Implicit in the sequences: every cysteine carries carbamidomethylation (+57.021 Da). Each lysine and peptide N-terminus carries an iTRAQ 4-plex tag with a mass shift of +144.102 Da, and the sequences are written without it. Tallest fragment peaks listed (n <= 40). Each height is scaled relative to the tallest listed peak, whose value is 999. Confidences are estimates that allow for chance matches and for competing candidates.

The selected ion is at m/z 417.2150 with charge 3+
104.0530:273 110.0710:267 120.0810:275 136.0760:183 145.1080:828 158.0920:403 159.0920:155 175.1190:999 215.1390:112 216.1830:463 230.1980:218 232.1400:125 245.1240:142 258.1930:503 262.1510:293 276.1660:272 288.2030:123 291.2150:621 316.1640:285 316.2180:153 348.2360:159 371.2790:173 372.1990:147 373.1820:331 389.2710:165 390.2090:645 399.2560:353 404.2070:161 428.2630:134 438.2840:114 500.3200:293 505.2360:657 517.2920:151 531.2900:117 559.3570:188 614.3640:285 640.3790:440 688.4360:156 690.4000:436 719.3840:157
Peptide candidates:
#1 ILENMDQSR	99%
Molecular formula: C48[13C]3H88N15[15N]O18S
Calculated mass: 1248.6254 Da
Precursor error: -1.8 ppm
Share of listed intensity explained: 52%
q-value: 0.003
Protein: Membrane metallo-endopeptidase-like 1 (Mmel1, Q9JLI3)
Residues: 87-95
Precursor neutral mass: 1248.623 Da
Assignments: 175.1190 is y1, 145.1080 is intact tag, 505.2360 is y4, 390.2090 is y3, 258.1930 is b1, 158.0920 is y1-NH3, 373.1820 is y3-NH3, 500.3200 is b3, 262.1510 is y2, 614.3640 is b4, 104.0530 is immonium M, 230.1980 is a1, 371.2790 is b2, 372.1990 is y3-H2O, 245.1240 is y2-NH3

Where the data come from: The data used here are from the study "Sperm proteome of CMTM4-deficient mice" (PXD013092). The sample was prepared from Mus musculus. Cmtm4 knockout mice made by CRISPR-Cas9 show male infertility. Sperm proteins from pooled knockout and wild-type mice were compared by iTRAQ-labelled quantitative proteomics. Sample conditions: material: sperm; itraq mix: Cmtm4 knockout and wild type. Peptides were produced with trypsin as the protease. Acquired on Q Exactive.